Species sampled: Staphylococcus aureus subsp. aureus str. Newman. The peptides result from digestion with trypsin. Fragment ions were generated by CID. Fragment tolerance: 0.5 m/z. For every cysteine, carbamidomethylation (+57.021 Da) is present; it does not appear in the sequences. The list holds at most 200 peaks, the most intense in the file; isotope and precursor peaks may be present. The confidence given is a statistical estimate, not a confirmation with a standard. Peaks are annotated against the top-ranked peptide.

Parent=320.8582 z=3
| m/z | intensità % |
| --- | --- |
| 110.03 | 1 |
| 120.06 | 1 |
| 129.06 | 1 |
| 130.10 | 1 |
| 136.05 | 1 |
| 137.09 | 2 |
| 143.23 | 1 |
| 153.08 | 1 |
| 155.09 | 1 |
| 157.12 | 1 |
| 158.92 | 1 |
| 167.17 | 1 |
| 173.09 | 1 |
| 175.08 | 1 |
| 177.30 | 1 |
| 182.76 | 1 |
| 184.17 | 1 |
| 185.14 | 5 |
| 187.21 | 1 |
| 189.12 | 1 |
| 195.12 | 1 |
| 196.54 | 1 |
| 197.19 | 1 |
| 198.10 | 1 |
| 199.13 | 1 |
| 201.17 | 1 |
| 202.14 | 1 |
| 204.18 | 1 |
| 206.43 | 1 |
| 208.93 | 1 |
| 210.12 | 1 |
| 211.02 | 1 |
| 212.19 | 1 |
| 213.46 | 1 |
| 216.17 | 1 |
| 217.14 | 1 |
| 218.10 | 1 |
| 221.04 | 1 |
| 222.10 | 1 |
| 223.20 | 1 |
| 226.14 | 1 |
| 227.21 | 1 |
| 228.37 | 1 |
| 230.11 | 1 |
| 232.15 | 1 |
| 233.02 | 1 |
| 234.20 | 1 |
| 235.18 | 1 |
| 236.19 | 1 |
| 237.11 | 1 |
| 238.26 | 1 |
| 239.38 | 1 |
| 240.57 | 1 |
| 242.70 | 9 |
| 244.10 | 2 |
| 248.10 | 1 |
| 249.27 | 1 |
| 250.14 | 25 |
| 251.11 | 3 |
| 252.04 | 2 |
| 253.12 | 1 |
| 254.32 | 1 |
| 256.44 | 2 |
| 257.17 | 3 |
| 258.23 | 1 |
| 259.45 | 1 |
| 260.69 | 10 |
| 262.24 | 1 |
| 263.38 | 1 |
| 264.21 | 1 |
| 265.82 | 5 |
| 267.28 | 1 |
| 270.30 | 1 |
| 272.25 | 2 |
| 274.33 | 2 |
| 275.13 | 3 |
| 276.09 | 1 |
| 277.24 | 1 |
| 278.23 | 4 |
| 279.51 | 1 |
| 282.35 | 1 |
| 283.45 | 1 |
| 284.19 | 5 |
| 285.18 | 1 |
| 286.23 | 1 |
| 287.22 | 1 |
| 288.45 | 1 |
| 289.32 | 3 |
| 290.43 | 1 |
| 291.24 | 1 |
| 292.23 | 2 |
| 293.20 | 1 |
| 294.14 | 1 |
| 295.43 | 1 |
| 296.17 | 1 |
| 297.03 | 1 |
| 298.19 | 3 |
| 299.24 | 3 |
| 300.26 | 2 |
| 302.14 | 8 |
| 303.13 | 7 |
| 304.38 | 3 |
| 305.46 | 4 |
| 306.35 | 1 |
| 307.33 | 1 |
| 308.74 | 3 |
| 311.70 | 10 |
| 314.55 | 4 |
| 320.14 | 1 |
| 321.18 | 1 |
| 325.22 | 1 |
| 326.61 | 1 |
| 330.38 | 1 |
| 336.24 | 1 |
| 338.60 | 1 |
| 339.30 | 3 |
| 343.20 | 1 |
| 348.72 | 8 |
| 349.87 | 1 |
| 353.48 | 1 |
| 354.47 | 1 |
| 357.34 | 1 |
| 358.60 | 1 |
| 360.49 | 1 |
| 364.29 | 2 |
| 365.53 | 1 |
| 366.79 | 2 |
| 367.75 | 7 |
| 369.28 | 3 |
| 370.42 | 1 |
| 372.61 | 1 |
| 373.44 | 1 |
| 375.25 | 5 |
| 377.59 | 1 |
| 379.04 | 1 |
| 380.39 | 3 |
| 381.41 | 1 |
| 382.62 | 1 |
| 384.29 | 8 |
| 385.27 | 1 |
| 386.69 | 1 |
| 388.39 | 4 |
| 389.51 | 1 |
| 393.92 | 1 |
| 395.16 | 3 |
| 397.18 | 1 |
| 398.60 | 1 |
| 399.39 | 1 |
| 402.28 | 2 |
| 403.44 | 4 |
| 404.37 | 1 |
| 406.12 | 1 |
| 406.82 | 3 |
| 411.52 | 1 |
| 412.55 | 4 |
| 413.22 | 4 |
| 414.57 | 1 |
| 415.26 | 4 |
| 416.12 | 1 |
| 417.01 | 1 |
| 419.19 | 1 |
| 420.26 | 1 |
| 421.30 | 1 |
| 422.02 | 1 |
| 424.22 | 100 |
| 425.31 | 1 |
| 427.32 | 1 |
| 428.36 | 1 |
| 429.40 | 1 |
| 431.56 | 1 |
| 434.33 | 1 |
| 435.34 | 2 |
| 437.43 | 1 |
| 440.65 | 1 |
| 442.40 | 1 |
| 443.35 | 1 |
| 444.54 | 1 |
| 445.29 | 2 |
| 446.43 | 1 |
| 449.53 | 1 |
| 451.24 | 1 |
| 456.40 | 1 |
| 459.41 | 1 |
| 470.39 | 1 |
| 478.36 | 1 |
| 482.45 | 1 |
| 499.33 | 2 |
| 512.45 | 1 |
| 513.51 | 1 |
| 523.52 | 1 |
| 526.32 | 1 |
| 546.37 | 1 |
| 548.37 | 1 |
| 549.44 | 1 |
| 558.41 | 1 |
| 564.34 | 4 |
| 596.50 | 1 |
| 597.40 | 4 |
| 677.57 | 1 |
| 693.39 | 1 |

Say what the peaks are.
424.22 (y7++), 367.75 (y6++), 284.19 (y2), 597.40 (y5), 413.22 (y3), 339.30 (b6++), 364.29 (b3)

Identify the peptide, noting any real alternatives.
ILHALEEK(+8) (secure)

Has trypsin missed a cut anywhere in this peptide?
Count: 0.